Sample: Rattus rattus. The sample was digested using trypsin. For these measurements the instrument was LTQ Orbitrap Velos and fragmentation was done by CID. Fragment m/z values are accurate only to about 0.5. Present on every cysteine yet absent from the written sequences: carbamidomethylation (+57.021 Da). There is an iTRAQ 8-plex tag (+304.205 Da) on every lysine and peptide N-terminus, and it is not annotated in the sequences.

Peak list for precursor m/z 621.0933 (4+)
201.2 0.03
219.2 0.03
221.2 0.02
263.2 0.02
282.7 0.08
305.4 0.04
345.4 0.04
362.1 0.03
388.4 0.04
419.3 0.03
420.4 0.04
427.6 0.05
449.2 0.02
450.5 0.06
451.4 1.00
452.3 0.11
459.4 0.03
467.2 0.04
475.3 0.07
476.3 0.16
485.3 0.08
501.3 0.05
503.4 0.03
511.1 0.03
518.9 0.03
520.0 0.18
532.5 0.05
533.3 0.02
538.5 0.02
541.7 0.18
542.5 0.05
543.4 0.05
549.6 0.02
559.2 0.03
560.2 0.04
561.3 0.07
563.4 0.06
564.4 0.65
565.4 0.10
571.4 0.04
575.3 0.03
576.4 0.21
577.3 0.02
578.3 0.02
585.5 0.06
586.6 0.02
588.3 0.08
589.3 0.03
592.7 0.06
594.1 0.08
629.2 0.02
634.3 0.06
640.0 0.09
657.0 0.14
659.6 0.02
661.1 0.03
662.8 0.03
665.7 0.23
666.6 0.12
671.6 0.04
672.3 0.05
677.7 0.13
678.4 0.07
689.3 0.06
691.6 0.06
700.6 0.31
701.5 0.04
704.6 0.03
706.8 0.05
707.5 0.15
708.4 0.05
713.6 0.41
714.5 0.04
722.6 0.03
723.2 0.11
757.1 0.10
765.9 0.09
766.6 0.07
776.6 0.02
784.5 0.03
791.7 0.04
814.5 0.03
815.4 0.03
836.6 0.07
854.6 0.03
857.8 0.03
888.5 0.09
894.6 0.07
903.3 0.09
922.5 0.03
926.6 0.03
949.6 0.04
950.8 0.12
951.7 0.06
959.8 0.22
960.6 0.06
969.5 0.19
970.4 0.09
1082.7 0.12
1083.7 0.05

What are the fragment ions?
451.4 y1, 564.4 y2, 282.7 y2²⁺, 677.7 y3, 520.0 y6²⁺, 700.6 y9²⁺, 420.4 b1, 707.5 b4, 969.5 b6, 1082.7 b7, 765.9 b11²⁺, 903.3 b13²⁺, 959.8 b14²⁺, 657.0 b9-H2O²⁺, 713.6 b10-H2O²⁺, 950.8 b14-H2O²⁺, 576.4 b3-H2O or y7²⁺, 757.1 y10²⁺ or b11-H2O²⁺, 452.3 y1 M+1, 565.4 y2 M+1, 708.4 b4 M+1, 970.4 b6 M+1, 1083.7 b7 M+1

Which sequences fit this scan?
* DSSLFDIFTLSCNLLK | 99%